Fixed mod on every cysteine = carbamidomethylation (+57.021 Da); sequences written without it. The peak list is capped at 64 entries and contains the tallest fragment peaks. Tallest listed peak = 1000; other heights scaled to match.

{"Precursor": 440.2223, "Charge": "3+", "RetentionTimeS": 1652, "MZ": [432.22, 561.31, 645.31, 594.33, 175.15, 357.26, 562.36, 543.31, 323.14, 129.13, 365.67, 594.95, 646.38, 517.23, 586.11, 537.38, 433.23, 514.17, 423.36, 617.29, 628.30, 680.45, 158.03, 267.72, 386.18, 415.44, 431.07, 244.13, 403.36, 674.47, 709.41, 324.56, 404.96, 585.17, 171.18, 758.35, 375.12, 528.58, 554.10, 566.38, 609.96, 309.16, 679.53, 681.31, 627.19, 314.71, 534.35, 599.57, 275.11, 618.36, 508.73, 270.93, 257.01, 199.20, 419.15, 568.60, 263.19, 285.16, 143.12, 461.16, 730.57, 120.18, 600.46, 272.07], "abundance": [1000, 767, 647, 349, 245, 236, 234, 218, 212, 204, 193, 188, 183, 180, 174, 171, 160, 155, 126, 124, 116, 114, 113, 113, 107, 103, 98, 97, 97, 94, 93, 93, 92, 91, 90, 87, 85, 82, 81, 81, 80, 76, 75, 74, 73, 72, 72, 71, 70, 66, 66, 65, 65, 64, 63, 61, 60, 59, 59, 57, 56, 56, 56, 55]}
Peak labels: 175.15 y1, 323.14 b5++, 357.26 y3-H2O, 375.12 y3, 432.22 y4, 433.23 y4 isotope, 517.23 b4, 537.38 y9++, 543.31 y5-H2O, 561.31 y5, 562.36 y5 isotope, 594.33 y10++, 645.31 b5, 646.38 b5 isotope, 674.47 y6, 758.35 b6
Candidate: MNRDQIEGSLR (0.99)
Molecular formula: C52H91N19O19S; Bonds covered: 8 of 10; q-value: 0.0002

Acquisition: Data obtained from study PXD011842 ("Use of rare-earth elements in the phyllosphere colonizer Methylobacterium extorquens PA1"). The sample was prepared from Methylorubrum extorquens PA1. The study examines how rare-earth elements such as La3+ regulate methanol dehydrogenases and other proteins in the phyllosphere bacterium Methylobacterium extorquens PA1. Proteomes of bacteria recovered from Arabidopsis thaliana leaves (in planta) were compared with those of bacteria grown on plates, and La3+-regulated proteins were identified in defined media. Conditions of this sample: strain: PA1; material: bacterial cells; setting: in planta (Arabidopsis thaliana phyllosphere). The proteins were cleaved with trypsin. The measurements used Orbitrap Fusion as the mass spectrometer and HCD for fragmentation. Fragments were measured at unit resolution, so match them within 0.5 m/z.